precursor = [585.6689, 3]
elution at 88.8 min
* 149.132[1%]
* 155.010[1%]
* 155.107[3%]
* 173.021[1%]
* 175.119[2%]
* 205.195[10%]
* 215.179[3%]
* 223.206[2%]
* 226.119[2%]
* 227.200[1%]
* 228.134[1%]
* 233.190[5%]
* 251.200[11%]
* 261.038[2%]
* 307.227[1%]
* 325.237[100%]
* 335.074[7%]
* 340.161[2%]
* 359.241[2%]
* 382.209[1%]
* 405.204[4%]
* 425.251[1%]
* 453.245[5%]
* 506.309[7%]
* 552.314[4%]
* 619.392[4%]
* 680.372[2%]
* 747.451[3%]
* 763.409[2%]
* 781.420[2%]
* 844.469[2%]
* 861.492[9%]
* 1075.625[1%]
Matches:
1. PQNLVQTLNQLFALR	0.99
Molecular formula: C79H131N23O22
Calculated monoisotopic mass: 1753.9839 Da
Backbone bonds with an ion: 12 of 14
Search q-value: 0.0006
Source protein: RH51096p (Dmel\CG15443, Q9VR04)
Protein positions: 310-324
Precursor neutral mass: 1753.985 Da
Peptide ends: one end was not made by the enzyme
Residues whose order the peaks leave open: P1-Q2, A13-L14
Peaks accounted for:
175.119	y1+ +R
359.241	y3+ +AL
506.309	y4+ +F
619.392	y5+ +L
747.451	y6+ +Q
861.492	y7+ +N
1075.625	y9+ +TL
226.119	b2+ +PQ
340.161	b3+ +N
453.245	b4+ +L
552.314	b5+ +V
680.372	b6+ +Q
781.420	b7+ +T
844.469	y7-NH3+
763.409	b7-H2O+
425.251	a4+

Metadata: Sample: Drosophila melanogaster. Recorded for this sample: material: ovary; genotype: transgenic Zucchini-TurboID; treatment: bait: Zucchini-TurboID; extract: streptavidin-enriched biotinylated peptides. Proteins were subjected to digestion with trypsin. Instrument = Orbitrap Eclipse; fragmentation = HCD.